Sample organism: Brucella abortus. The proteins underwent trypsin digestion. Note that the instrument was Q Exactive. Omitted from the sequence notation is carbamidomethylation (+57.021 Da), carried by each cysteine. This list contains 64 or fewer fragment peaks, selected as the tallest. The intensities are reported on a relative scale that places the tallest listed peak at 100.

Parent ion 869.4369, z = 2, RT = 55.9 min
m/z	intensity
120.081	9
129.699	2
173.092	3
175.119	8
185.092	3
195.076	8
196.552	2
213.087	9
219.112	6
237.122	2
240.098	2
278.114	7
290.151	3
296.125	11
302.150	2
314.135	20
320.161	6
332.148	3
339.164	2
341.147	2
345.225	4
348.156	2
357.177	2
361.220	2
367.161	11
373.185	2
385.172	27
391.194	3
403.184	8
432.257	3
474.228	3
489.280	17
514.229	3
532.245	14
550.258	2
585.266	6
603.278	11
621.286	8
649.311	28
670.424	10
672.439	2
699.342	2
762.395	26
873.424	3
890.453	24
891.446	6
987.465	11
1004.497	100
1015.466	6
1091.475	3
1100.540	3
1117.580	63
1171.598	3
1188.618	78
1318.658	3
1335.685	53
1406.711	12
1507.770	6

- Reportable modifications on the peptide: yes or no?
  Negative.

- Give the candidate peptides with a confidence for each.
  ETTAFAINQLCGSGLR (almost certain)

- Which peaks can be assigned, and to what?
  Imm-F = 120.081 | TA internal = 173.092 | y1 = 175.119 | b2-H2O = 213.087 | AF internal = 219.112 | AFA internal = 290.151 | TAF-H2O internal = 302.150 | b3-H2O = 314.135 | TAF internal = 320.161 | b3 = 332.148 | y3 = 345.225 | b4-H2O = 385.172 | b4 = 403.184 | y4 = 432.257 | y5 = 489.280 | b5-H2O = 532.245 | b6-H2O = 603.278 | b6 = 621.286 | y6 = 649.311 | y7 = 762.395 | y8-NH3 = 873.424 | y8 = 890.453 | y9-NH3 = 987.465 | y9 = 1004.497 | y10 = 1117.580 | y11-NH3 = 1171.598 | y11 = 1188.618 | y12-NH3 = 1318.658 | y12 = 1335.685 | y13 = 1406.711 | y14 = 1507.770

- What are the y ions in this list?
  y1, y3, y4, y5, y6, y7, y8, y9, y10, y11, y12, y13 and y14.

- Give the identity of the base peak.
  That's y9 at m/z 1004.497, in other words the last 9 residues (NQLCGSGLR), charge 1+.

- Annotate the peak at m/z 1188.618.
  The identity of the m/z 1188.618 peak is y11: the last 11 residues (AINQLCGSGLR), charge 1+.